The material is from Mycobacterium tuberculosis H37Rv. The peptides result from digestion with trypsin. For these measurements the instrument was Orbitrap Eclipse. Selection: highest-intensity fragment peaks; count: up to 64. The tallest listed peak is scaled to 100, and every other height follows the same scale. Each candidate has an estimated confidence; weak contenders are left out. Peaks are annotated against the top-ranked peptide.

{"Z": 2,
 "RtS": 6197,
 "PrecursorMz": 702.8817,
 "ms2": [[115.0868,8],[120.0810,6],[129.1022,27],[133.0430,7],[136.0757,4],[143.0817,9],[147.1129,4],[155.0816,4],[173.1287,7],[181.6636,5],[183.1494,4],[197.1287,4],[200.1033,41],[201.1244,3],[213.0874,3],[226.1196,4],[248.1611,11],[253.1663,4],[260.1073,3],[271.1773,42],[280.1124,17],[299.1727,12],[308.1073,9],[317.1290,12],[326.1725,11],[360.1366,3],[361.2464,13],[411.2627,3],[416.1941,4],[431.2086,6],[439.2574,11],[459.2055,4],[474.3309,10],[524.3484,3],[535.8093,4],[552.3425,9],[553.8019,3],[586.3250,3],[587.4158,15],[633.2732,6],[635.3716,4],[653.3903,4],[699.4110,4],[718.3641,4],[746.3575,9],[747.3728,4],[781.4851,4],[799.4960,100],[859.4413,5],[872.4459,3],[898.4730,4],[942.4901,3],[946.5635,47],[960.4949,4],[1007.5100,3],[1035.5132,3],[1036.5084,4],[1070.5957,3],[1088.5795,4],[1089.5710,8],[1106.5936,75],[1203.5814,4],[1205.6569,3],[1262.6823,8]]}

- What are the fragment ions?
  y(1) at 147.1129, y(2) at 248.1611, y(3) at 361.2464, y(4) at 474.3309, y(5) at 587.4158, y(7) at 799.4960, y(8) at 946.5635, y(9) at 1106.5936, y(9)^2 at 553.8019, y(10) at 1205.6569, y(11) at 1262.6823, b(2) at 143.0817, b(3) at 200.1033, b(4) at 299.1727, b(5) at 459.2055, y(1)-H2O at 129.1022, y(7)-H2O at 781.4851, y(9)-H2O at 1088.5795, y(9)-NH3 at 1089.5710, a(2) at 115.0868, a(4) at 271.1773, a(5) at 431.2086, int(PD) at 213.0874, int(VC(cam)) at 260.1073, int(C(cam)F-CO) at 280.1124, int(C(cam)F) at 308.1073, int(GVC(cam)) at 317.1290, int(PDL) at 326.1725, int(PDLL) at 439.2574, int(PDLLL) at 552.3425, int(PDLLLT) at 653.3903, immonium F at 120.0810, immonium C(cam) at 133.0430

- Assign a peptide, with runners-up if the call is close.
  AAGVC(cam)FPDLLLTK, probability 99%